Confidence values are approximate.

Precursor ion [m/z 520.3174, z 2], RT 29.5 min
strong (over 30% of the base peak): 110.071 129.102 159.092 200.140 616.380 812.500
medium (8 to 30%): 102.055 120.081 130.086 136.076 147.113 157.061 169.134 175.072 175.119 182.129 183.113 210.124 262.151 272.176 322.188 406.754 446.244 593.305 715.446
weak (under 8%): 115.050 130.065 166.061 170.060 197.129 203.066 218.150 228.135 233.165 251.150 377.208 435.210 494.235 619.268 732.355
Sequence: QVPVSQLIR
Posterior probability: 98%
Alternative assignments: -
PTMs: none
Molecular formula: C46H82N14O13
Theoretical neutral mass: 1038.6186 Da
Error: +1.6 ppm
Explained intensity: 34%
Backbone bonds with an ion: 4 of 8
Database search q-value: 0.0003
Peak assignments: y7 812.500, a2 200.140, y5 616.380, y1 175.119, y6 715.446, y7 2+ 406.754, b2-H2O 210.124, b2 228.135

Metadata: Protease for the digest: trypsin. The fragmentation method was HCD.